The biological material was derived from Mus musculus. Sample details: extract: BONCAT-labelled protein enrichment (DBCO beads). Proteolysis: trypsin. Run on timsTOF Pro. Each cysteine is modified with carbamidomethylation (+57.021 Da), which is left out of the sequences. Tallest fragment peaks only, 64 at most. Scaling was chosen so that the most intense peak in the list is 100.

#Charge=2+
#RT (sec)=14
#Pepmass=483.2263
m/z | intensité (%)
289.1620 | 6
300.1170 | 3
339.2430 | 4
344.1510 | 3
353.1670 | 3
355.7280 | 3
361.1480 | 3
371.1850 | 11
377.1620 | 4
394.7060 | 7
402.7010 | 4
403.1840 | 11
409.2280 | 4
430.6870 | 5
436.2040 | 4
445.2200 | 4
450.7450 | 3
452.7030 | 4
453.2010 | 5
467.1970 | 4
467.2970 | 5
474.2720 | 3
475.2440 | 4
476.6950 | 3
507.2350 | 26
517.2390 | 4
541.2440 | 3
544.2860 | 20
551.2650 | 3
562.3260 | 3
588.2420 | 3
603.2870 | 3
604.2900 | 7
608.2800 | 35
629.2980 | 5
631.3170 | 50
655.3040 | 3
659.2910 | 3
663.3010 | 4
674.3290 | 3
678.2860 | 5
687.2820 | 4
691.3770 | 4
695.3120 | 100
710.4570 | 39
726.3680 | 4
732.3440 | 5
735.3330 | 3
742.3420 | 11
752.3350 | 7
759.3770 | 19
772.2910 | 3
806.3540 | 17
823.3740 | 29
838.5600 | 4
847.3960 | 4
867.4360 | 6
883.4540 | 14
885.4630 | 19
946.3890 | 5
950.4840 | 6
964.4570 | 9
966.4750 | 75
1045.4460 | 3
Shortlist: {"AAQSTAM[Oxidation]NR": 0.99}
PTMs: oxidation on M7 | Calculated mass: 964.4396 Da | Precursor mass error: -1.6 ppm | Intensity explained: 48% | Bond coverage: 6 of 8 | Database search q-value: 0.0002 | Protein: Vesicle-fusing ATPase (Nsf, P46460)
Peak assignments: 289.16 = y2+, 403.18 = y7-H2O++, 436.20 = y3+, 507.24 = y4+, 544.29 = y5-CH4SO+, 608.28 = y5+, 631.32 = y6-CH4SO+, 659.29 = b7-H2O+, 678.29 = y6-NH3+, 695.31 = y6+, 759.38 = y7-CH4SO+, 806.35 = y7-NH3+, 823.37 = y7+